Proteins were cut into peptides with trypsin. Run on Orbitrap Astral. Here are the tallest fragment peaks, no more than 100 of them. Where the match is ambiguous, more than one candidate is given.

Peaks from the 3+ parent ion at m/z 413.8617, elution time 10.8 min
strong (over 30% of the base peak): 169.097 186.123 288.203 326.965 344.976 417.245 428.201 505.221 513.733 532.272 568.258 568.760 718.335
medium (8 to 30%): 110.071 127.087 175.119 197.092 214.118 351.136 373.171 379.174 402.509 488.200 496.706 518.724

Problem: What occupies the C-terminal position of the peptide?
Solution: R, that is, arginine.

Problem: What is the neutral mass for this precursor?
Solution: 1238.563 Da, i.e. (m/z − 1.00728) × 3.

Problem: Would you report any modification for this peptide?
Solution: No reportable modification.

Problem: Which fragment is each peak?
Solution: imm H 110.071 | y_1 175.119 | a_2 186.123 | b_2-NH3 197.092 | b_2 214.118 | y_2 288.203 | y_3 417.245 | y_7 2+ 428.201 | y_9 2+ 513.733 | y_4 532.272 | y_6 718.335

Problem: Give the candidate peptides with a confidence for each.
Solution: NVNGHDADEIR
Match confidence: very high
Competing matches: nothing close

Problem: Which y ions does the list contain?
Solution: y1, y2, y3, y4, y6, y7 and y9.

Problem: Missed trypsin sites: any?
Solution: Count: 0.

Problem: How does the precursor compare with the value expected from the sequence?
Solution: Expected m/z 413.8619; deviation -0.6 ppm.